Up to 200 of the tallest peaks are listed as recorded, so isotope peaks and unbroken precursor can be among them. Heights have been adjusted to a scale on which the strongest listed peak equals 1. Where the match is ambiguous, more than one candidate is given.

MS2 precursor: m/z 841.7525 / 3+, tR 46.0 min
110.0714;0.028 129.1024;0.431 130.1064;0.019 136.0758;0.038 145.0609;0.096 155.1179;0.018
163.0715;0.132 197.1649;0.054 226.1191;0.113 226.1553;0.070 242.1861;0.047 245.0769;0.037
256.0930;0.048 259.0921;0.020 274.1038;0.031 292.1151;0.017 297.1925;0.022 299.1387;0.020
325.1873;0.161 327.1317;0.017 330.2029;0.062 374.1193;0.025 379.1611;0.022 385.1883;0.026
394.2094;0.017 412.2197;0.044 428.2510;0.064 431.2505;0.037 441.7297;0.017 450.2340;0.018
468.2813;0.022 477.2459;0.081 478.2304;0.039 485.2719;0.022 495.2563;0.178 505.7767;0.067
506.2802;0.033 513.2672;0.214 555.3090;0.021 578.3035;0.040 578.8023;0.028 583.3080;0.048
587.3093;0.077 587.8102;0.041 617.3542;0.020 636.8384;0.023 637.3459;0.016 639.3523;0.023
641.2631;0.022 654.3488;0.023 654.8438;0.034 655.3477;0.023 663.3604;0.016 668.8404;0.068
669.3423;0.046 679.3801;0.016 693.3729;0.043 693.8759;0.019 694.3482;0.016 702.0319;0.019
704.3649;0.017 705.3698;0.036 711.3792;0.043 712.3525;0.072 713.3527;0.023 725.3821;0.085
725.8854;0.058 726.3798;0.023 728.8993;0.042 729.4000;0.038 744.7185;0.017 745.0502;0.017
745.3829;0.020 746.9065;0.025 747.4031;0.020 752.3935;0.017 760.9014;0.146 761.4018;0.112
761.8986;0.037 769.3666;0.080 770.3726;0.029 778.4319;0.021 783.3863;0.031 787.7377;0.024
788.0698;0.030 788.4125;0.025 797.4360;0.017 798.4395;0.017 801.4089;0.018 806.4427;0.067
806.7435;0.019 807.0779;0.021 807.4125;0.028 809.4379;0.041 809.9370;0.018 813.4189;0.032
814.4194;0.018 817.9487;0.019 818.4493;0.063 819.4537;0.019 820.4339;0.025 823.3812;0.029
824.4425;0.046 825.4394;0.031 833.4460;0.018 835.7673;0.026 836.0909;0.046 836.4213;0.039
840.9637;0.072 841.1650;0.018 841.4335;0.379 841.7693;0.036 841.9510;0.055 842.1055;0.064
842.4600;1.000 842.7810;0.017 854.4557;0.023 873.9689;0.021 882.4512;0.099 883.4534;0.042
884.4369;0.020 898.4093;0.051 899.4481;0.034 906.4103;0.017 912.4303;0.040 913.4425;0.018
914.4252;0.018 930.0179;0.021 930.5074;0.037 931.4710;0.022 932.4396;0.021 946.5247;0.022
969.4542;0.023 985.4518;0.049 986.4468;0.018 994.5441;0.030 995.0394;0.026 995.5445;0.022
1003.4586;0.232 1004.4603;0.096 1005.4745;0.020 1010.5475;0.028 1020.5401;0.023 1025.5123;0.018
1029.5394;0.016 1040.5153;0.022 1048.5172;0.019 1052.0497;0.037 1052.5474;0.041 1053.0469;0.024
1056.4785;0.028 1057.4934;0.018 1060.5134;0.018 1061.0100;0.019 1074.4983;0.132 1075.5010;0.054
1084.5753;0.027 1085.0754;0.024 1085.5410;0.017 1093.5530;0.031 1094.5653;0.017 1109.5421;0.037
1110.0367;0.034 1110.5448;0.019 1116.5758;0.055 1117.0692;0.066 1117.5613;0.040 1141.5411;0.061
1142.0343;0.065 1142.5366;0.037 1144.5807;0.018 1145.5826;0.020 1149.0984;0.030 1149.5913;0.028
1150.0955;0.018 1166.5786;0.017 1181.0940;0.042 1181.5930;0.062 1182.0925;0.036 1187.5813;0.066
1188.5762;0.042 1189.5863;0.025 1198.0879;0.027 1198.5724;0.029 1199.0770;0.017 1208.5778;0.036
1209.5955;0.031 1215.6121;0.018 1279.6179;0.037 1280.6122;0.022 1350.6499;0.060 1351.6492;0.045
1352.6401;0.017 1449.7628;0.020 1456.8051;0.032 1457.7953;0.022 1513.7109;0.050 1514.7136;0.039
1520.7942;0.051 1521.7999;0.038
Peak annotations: y2 163.0715, y3 292.1151, y8 906.4103, y9 1003.4586, y10 1074.4983, y11 1187.5813, y12 1350.6499, y13 1513.7109, y20(2+) 1141.5411, y21(2+) 1198.0879, b2 242.1861, b4 428.2510, b7 769.3666, b7(2+) 385.1883, b8 882.4512, b8(2+) 441.7297, b9 1010.5475, b9(2+) 505.7767, b10(2+) 587.3093, b11(2+) 668.8404, b12 1449.7628, b12(2+) 725.3821, b13 1520.7942, b13(2+) 760.9014, b16(2+) 930.0179, b17(2+) 994.5441, b18(2+) 1052.0497, b19(2+) 1116.5758, b20(2+) 1181.0940, y2-H2O 145.0609, y3-H2O 274.1038, y9-H2O 985.4518, y10-H2O 1056.4785, y20-CH4SO(2+) 1109.5421, b7-CH4SO 705.3698, b8-CH4SO 818.4493, b10-H2O(2+) 578.3035, b13-CH4SO 1456.8051, b13-NH3(2+) 752.3935, a8 854.4557, int PK 226.1553, int ED 245.0769, int EE 259.0921, int APK 297.1925, int YY-CO 299.1387, int YY 327.1317, int EDE 374.1193, int PKIE 468.2813, int PKIED 583.3080, int PKIEDE 712.3525, immonium H 110.0714, immonium Y 136.0758, b9(2+) isotope 506.2802, b10-H2O(2+) isotope 578.8023, b10(2+) isotope 587.8102, b11(2+) isotope 669.3423, int PKIEDE isotope 713.3527, b12(2+) isotope 725.8854, b13(2+) isotope 761.4018, b13(2+) 2nd isotope 761.8986, b7 isotope 770.3726, b8-CH4SO isotope 819.4537, b8 isotope 883.4534, y9-H2O isotope 986.4468, b17(2+) isotope 995.0394, b17(2+) 2nd isotope 995.5445, y9 isotope 1004.4603, b18(2+) isotope 1052.5474, b18(2+) 2nd isotope 1053.0469, y10 isotope 1075.5010, y20-CH4SO(2+) isotope 1110.0367, y20-CH4SO(2+) 2nd isotope 1110.5448, b19(2+) isotope 1117.0692, b19(2+) 2nd isotope 1117.5613, y20(2+) isotope 1142.0343, y20(2+) 2nd isotope 1142.5366, b20(2+) isotope 1181.5930, b20(2+) 2nd isotope 1182.0925, y11 isotope 1188.5762, y11 2nd isotope 1189.5863, y12 isotope 1351.6492, y13 isotope 1514.7136, b13 isotope 1521.7999
Likeliest peptide: KIADM[+15.9949]GHLKYYLAPKIEDEEGS (0.99)
Modified residues: oxidation on M5
Molecular formula: C112H175N27O37S
Matched intensity: 42%
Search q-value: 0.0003
Protein match: Proliferating cell nuclear antigen (PCNA, P12004)
Location: 240-261
Species: Homo sapiens

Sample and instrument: Species listed for the study: Escherichia coli and Homo sapiens. Sample details: strain: A549; material: cells. Protease treatment was omitted before the peptides were measured. Note that the data were acquired on Orbitrap Exploris 480 with HCD fragmentation.